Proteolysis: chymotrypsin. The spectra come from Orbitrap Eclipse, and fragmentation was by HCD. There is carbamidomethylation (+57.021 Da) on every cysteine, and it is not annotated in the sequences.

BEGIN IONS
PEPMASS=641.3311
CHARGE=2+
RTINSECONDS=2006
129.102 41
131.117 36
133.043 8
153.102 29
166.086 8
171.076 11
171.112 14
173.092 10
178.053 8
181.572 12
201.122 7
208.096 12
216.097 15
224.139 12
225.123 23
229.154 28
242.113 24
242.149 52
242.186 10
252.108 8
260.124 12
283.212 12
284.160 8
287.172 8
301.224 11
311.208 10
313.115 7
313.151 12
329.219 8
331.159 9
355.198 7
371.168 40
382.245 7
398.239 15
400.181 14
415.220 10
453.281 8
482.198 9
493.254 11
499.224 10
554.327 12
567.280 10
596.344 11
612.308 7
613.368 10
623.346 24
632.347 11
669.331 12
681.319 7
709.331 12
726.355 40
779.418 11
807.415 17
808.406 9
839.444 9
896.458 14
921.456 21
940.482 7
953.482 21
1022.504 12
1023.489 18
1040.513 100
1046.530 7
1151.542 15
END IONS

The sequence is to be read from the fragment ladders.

The precursor ion (m/z 641.3311, charge 2+) has a neutral mass of 1280.648 Da.

In the y series, reading runs from the C-terminus and begins at water plus a proton (19.018):
y ion 371.168: +352.150 = a gap, not read here
y ion 499.224: +128.056 = Q
y ion 612.308: +113.084 = L/I
y ion 669.331: +57.023 = G
y ion 726.355: +57.024 = G
y ion 839.444: +113.089 = L/I
y ion 896.458: +57.014 = G
y ion 953.482: +57.024 = G
y ion 1040.513: +87.031 = S
The whole peptide (MH+) lies 241.14 above the last y ion, matching possibly L/I + Q

Result: (241.14 Da)SGGLGGLQ(352.150 Da), incomplete where a mass is shown. L = Leu or Ile.

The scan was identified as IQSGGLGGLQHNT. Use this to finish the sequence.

- IQ: calculated 241.143, observed 241.14
- HNT: calculated 352.150, observed 352.150
The whole peptide comes to 1280.647 Da, against 1280.648 measured.

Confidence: very strong
Peaks accounted for: 171.112 is internal-GL | 216.097 is y2-H2O | 224.139 is b2-H2O | 225.123 is b2-NH3 | 242.149 is b2 | 252.108 is internal-HN | 371.168 is y3 | 482.198 is y4-NH3 | 493.254 is internal-LQHN | 499.224 is y4 | 612.308 is y5 | 669.331 is y6 | 709.331 is y7-NH3 | 726.355 is y7 | 839.444 is y8 | 896.458 is y9 | 953.482 is y10 | 1022.504 is y11-H2O | 1023.489 is y11-NH3 | 1040.513 is y11 | 1151.542 is y12-NH3